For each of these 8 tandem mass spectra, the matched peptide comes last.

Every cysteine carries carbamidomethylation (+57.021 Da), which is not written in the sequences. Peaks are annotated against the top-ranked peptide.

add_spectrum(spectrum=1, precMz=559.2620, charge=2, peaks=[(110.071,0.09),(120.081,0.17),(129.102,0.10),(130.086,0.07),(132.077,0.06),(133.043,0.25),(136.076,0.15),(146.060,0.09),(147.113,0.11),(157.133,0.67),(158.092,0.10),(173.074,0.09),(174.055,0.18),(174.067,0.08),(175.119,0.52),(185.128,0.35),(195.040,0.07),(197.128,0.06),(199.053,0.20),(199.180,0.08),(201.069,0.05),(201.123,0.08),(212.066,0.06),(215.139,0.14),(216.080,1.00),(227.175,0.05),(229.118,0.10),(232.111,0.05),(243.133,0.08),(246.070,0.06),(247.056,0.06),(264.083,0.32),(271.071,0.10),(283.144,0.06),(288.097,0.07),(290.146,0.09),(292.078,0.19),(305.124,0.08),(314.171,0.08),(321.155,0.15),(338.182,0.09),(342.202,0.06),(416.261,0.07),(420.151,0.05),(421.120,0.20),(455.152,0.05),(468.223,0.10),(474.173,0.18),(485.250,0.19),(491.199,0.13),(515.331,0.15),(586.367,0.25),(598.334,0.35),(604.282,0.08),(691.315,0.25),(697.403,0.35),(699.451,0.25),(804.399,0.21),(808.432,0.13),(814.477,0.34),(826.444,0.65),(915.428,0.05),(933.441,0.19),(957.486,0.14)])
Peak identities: 175.119 = y1 +R, 338.182 = y2 +Y, 485.250 = y3 +F, 598.334 = y4 +L, 697.403 = y5 +V, 826.444 = y6 +E, 957.486 = y7 +M, 292.078 = b2 +CM, 421.120 = b3 +E, 158.092 = y1-NH3, 321.155 = y2-NH3, 468.223 = y3-NH3, 808.432 = y6-H2O, 133.043 = a1, 264.083 = a2, 342.202 = int(EVL), 120.081 = immonium F, 136.076 = immonium Y
Call: CMEVLFYR (99%)

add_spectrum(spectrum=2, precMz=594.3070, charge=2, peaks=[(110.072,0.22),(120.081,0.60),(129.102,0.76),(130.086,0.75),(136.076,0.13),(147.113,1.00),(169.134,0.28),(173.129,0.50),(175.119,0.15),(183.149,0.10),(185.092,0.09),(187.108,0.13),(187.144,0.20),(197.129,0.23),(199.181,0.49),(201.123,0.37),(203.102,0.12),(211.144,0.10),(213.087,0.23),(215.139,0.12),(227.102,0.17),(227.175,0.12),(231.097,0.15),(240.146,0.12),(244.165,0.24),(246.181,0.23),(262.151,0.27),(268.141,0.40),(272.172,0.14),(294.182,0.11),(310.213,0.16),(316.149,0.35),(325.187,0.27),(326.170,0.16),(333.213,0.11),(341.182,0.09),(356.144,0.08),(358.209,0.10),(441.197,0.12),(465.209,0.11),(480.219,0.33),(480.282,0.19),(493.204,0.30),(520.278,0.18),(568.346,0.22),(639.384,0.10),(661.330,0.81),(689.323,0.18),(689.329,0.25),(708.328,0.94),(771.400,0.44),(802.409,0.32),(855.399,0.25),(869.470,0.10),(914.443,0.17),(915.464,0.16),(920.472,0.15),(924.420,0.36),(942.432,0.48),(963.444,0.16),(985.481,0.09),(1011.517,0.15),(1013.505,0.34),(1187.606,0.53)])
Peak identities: 147.113 = y1 +K, 246.181 = y2 +V, 333.213 = y3 +S, 480.282 = y4 +F, 920.472 = y8, 268.141 = b2 +(pyro)-QR, 480.219 = b4 +PD, 708.328 = b6 +ID, 855.399 = b7 +F, 942.432 = b8 +S, 129.102 = y1-H2O, 130.086 = y1-NH3, 924.420 = b8-H2O, 240.146 = a2, 1187.606 = parent, 326.170 = int(PDI), 441.197 = int(PDID), 120.081 = immonium F
Call: (pyro)-QRPDIDFSVK (99%)

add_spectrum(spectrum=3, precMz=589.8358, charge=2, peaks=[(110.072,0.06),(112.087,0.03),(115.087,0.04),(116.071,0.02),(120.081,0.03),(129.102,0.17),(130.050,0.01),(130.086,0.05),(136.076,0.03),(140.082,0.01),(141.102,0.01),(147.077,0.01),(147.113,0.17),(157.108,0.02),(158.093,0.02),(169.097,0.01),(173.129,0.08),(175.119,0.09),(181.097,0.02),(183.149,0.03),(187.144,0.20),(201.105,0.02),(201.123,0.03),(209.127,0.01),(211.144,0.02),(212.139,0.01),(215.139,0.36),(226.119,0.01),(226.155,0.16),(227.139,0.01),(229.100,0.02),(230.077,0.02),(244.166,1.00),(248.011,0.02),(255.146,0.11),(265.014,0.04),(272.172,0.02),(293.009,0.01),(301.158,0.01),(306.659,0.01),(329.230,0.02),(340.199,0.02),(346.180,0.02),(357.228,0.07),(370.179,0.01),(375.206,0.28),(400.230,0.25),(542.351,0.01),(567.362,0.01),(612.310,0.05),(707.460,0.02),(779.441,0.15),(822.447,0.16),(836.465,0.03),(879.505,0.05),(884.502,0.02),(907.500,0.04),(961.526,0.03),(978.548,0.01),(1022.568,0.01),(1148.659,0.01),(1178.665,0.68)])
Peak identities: 175.119 = y1 +R, 272.172 = y2 +P, 400.230 = y4 +GA, 612.310 = y6 +PD, 306.659 = y6^2, 822.447 = y8 +PL, 978.548 = y9 +R, 201.123 = b2 +SL, 357.228 = b3 +R, 567.362 = b5 +PL, 779.441 = b7 +PD, 836.465 = b8 +G, 907.500 = b9 +A, 157.108 = y1-H2O, 158.093 = y1-NH3, 255.146 = y2-NH3, 961.526 = y9-NH3, 340.199 = b3-NH3, 173.129 = a2, 329.230 = a3, 879.505 = a9, 1178.665 = parent, 226.119 = int(GAP), 112.087 = immonium R-NH3
Call: SLRPLPDGAPR (99%)

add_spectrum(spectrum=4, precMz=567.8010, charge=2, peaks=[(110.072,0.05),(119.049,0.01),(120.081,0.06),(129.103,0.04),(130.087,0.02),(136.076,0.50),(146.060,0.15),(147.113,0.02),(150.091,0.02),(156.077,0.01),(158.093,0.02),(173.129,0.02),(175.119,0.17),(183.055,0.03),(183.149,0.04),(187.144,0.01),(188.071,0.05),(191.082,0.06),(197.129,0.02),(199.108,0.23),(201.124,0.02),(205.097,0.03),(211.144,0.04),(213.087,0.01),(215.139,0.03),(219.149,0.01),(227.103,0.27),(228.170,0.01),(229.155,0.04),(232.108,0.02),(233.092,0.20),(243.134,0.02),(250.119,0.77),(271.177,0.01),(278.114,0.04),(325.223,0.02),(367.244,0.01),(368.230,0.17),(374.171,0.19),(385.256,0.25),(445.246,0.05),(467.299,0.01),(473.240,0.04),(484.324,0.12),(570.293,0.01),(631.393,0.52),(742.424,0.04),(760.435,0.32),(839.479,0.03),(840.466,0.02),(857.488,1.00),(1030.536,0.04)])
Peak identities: 175.119 = y1 +R, 385.256 = y3 +PL, 484.324 = y4 +V, 631.393 = y5 +F, 760.435 = y6 +E, 857.488 = y7 +P, 278.114 = b2 +NY, 158.093 = y1-NH3, 271.177 = y2-NH3, 367.244 = y3-H2O, 368.230 = y3-NH3, 467.299 = y4-NH3, 742.424 = y6-H2O, 839.479 = y7-H2O, 840.466 = y7-NH3, 250.119 = a2, 183.149 = int(PL-CO), 197.129 = int(VP), 199.108 = int(PE-CO), 211.144 = int(PL), 227.103 = int(PE), 374.171 = int(PEF), 473.240 = int(PEFV), 570.293 = int(PEFVP), 120.081 = immonium F, 136.076 = immonium Y
Call: NYPEFVPLR (99%)

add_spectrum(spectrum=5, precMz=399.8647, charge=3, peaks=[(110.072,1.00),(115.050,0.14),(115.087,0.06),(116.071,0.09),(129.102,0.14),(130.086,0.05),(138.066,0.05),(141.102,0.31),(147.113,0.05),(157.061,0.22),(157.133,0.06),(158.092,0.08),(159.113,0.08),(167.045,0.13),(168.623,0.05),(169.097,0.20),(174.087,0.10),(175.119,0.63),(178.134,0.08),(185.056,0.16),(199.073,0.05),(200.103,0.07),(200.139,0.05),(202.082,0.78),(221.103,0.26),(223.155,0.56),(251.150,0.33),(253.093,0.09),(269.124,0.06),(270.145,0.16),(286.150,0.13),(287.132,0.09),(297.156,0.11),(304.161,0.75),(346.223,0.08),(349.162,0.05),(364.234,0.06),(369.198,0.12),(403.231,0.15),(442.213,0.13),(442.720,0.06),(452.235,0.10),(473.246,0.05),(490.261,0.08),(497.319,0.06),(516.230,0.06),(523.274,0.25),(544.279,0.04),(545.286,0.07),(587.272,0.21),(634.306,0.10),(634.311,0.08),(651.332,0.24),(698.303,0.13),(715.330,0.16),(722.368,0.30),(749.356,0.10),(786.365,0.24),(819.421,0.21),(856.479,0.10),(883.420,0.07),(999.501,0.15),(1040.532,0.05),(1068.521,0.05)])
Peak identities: 175.119 = y1 +R, 369.198 = y3 +GH, 516.230 = y4 +M(ox), 587.272 = y5 +A, 715.330 = y6 +Q, 786.365 = y7 +A, 883.420 = y8 +P, 442.213 = y8^2, 202.082 = b2 +SN, 158.092 = y1-NH3, 452.235 = y4-CH4SO, 523.274 = y5-CH4SO, 651.332 = y6-CH4SO, 698.303 = y6-NH3, 722.368 = y7-CH4SO, 819.421 = y8-CH4SO, 185.056 = b2-NH3, 297.156 = b3-H2O, 174.087 = a2, 110.072 = immonium H
Call: SNLPAQAM(ox)GHR (99%)

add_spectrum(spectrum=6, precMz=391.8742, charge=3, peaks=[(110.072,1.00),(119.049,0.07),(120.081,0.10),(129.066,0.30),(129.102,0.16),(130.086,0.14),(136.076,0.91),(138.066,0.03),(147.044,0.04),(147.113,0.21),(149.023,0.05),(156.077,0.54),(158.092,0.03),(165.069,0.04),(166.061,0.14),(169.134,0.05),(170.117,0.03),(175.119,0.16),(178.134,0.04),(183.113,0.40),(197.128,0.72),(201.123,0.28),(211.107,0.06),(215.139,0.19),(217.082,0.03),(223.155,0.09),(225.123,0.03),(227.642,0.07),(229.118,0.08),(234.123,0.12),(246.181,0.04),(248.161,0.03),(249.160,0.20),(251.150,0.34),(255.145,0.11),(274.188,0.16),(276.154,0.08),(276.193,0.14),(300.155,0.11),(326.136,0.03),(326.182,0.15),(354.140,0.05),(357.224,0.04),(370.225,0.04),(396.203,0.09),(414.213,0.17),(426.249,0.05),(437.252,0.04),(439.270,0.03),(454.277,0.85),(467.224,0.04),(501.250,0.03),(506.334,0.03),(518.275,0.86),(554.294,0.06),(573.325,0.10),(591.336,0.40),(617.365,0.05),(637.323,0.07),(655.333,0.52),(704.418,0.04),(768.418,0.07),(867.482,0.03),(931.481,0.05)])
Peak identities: 175.119 = y1 +R, 274.188 = y2 +V, 518.275 = y4 +PM(ox), 655.333 = y5 +H, 768.418 = y6 +L, 931.481 = y7 +Y, 158.092 = y1-NH3, 357.224 = y3-CH4SO, 454.277 = y4-CH4SO, 501.250 = y4-NH3, 591.336 = y5-CH4SO, 704.418 = y6-CH4SO, 867.482 = y7-CH4SO, 225.123 = b2-H2O, 215.139 = a2, 414.213 = int(YLH), 110.072 = immonium H, 136.076 = immonium Y
Call: EIYLHPM(ox)VR (99%)

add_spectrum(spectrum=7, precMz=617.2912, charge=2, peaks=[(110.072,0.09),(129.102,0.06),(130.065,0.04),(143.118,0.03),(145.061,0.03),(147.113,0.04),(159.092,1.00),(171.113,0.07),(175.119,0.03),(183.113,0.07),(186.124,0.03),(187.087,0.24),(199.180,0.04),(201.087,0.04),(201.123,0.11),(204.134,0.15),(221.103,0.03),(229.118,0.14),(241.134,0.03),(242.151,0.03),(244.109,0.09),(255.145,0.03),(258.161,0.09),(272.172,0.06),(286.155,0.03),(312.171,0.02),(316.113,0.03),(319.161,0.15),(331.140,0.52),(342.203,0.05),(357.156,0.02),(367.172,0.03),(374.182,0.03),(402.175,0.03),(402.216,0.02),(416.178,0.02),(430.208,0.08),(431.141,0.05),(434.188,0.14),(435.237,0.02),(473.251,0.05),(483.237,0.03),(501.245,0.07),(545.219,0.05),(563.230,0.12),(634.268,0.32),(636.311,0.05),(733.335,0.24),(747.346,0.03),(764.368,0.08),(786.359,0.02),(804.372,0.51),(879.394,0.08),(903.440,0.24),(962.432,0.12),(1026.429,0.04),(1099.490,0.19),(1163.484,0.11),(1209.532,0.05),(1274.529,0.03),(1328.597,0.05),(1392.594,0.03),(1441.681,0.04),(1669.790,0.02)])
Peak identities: 147.113 = y1 +K, 204.134 = y2 +G, 319.161 = y3 +D, 434.188 = y4 +D, 563.230 = y5 +E, 634.268 = y6 +A, 733.335 = y7 +V, 367.172 = y7^2, 804.372 = y8 +A, 903.440 = y9 +V, 145.061 = b2 +SG, 331.140 = b3 +W, 430.208 = b4 +V, 501.245 = b5 +A, 129.102 = y1-H2O, 186.124 = y2-H2O, 416.178 = y4-H2O, 545.219 = y5-H2O, 786.359 = y8-H2O, 483.237 = b5-H2O, 402.216 = a4, 473.251 = a5, 143.118 = int(VA-CO), 171.113 = int(VA), 201.087 = int(AE), 242.151 = int(AVA), 244.109 = int(GW), 258.161 = int(WV-CO), 286.155 = int(WV), 316.113 = int(AED), 431.141 = int(AEDD), 159.092 = immonium W
Call: SGWVAVAEDDGK (99%)

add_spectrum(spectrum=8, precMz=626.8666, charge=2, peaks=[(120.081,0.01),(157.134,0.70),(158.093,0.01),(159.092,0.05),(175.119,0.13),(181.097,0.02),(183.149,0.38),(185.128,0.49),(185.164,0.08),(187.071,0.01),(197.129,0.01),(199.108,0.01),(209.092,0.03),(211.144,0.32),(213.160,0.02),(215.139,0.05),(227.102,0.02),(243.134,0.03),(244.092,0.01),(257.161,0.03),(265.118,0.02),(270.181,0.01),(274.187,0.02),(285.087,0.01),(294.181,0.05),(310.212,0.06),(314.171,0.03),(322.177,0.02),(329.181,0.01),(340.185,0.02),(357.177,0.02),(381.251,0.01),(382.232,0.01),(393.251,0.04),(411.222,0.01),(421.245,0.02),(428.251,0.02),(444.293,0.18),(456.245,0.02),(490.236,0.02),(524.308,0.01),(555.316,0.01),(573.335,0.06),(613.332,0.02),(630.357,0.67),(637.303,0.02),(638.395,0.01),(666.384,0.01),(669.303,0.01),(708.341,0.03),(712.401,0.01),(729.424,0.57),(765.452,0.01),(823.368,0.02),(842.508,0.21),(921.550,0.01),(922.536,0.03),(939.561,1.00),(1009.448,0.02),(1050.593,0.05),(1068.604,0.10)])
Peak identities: 175.119 = y1 +R, 274.187 = y2 +V, 444.293 = y4 +GL, 573.335 = y5 +E, 630.357 = y6 +G, 729.424 = y7 +V, 842.508 = y8 +L, 939.561 = y9 +P, 1068.604 = y10 +E, 185.128 = b2 +AL, 314.171 = b3 +E, 411.222 = b4 +P, 524.308 = b5 +L, 158.093 = y1-NH3, 257.161 = y2-NH3, 613.332 = y6-NH3, 712.401 = y7-NH3, 921.550 = y9-H2O, 922.536 = y9-NH3, 1050.593 = y10-H2O, 157.134 = a2, 183.149 = int(PL-CO), 185.164 = int(LV-CO), 187.071 = int(GE), 199.108 = int(EP-CO), 209.092 = int(EP-H2O), 211.144 = int(PL), 213.160 = int(LV), 215.139 = int(LE-CO), 227.102 = int(EP), 243.134 = int(LE), 244.092 = int(GEG), 270.181 = int(LVG), 310.212 = int(PLV), 322.177 = int(LEP-H2O), 340.185 = int(LEP), 357.177 = int(GEGL)
Call: ALEPLVGEGLVR (99%)

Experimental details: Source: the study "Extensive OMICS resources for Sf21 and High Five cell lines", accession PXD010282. Organisms in this study: Spodoptera frugiperda and Trichoplusia ni. Digestion protease: trypsin. Where isotope peaks gave a fragment's charge, it was converted to its singly charged m/z.